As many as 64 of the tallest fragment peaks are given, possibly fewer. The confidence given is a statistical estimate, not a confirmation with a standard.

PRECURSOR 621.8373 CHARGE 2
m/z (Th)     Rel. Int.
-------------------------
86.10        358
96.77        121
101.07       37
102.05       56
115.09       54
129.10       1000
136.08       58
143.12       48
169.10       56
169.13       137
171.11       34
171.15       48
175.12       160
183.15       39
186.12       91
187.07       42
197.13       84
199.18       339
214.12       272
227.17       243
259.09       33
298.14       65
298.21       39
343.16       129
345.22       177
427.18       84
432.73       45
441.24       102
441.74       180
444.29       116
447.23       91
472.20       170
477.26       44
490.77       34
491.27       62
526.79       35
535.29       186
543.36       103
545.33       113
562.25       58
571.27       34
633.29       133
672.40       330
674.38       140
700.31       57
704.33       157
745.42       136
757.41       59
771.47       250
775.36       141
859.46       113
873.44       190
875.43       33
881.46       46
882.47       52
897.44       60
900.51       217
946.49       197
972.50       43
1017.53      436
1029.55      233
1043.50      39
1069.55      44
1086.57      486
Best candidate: (cam)-VGEEVEVVGIR
Assignment confidence: probable
Could also be: none in contention
PTMs: carbamidomethylation on the N-terminus
Elemental formula: C53H91N15O19
Theoretical neutral mass: 1241.6616 Da
Mass error: -1.2 ppm
Share of listed intensity explained: 51%
Bond coverage: 9 of 10
Measured neutral mass: 1241.660 Da
Peak labels: y1 = 175.12, y3 = 345.22, y4 = 444.29, y5 = 543.36, y6 = 672.40, y7 = 771.47, y8 = 900.51, y9 = 1029.55, y10 = 1086.57, b2 = 214.12, b3 = 343.16, b4 = 472.20, b5 = 571.27, b6 = 700.31, y10-17 = 1069.55, a1 = 129.10, a2 = 186.12, int. GI-28 = 143.12, int. GI = 171.11, int. GE = 187.07, int. EE = 259.09, imm L/I = 86.10, imm E = 102.05

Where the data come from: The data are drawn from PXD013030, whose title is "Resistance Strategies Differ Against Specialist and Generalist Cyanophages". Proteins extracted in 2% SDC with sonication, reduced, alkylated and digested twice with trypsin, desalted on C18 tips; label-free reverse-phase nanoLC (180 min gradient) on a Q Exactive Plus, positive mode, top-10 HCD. The digestion used trypsin. The data were collected using HCD fragmentation.